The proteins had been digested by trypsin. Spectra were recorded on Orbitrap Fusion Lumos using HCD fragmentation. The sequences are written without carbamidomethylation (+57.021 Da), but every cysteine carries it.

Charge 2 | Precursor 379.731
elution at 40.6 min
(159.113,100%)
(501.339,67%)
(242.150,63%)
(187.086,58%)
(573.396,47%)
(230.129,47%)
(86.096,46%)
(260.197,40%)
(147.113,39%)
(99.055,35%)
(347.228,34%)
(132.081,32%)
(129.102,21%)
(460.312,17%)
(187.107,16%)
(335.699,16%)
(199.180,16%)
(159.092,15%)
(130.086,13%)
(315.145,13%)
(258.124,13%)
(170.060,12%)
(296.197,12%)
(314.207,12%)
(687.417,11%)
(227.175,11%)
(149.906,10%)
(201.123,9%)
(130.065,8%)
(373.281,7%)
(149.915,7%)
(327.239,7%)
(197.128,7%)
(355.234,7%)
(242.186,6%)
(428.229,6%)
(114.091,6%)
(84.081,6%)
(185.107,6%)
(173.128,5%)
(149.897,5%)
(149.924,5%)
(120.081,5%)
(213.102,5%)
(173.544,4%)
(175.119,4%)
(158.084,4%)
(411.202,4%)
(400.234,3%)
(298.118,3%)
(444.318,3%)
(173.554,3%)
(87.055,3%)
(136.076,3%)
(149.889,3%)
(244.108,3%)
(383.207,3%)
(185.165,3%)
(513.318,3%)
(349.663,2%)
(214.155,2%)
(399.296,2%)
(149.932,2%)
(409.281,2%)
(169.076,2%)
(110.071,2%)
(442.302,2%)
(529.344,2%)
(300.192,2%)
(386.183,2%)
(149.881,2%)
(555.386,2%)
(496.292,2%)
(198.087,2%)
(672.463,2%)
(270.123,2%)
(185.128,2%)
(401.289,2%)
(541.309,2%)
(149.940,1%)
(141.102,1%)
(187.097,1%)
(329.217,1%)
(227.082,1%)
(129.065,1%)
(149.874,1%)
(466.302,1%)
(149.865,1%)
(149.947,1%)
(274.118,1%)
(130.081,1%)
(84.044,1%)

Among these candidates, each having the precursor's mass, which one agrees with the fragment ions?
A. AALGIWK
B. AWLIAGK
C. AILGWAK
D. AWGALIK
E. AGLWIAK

D. Compare the matched b and y ions: 2 for A, 4 for B, 5 for C, 9 for D and 6 for E.

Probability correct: 99%
Fragment matches: 84.081 -> immonium K-NH3, 86.096 -> immonium L/I, 129.102 -> y1-H2O, 130.086 -> y1-NH3, 147.113 -> y1, 159.092 -> immonium W, 230.129 -> a2, 242.150 -> internal-GAL, 242.186 -> y2-H2O, 258.124 -> b2, 260.197 -> y2, 315.145 -> b3, 335.699 -> y6-NH3++, 355.234 -> internal-GALI, 373.281 -> y3, 386.183 -> b4, 428.229 -> internal-WGAL, 444.318 -> y4, 501.339 -> y5, 687.417 -> y6
Further peaks fit a co-eluting peptide: SVIISIK/2 at m/z 380.25, with 187.107 -> b2, 300.192 -> b3, 347.228 -> y3, 460.312 -> y4, 573.396 -> y5, 672.463 -> y6